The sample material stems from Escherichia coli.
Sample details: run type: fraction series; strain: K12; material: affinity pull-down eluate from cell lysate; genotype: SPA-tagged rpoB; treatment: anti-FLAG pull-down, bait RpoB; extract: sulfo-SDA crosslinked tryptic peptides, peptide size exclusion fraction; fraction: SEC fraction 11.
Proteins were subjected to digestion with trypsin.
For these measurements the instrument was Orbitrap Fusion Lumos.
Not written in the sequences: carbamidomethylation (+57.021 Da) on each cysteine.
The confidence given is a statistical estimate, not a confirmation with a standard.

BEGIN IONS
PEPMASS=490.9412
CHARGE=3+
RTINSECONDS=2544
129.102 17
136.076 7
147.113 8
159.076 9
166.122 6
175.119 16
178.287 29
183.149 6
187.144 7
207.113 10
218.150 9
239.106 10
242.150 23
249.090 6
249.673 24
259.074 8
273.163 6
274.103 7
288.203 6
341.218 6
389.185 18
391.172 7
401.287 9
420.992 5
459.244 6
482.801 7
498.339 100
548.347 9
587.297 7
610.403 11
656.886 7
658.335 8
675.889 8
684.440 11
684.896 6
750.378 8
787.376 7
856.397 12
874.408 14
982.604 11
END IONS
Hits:
* KVACGAAESVPLIR | very strong
Matched intensity: 44% | From protein: 23S rRNA (guanosine-2'-O-)-methyltransferase RlmB (rlmB, P63179) | Position in protein: 140-153 | Precursor neutral mass: 1469.802 Da | Order not shown by the fragments: K1-A6
Peak labels:
| m/z | ion |
|---|---|
| 175.12 | y1 |
| 249.67 | y4²⁺ |
| 288.20 | y2 |
| 401.29 | y3 |
| 498.34 | y4 |
| 587.30 | b6 |
| 658.34 | b7 |
| 684.44 | y6 |
| 787.38 | b8 |
| 856.40 | b9-H2O |
| 874.41 | b9 |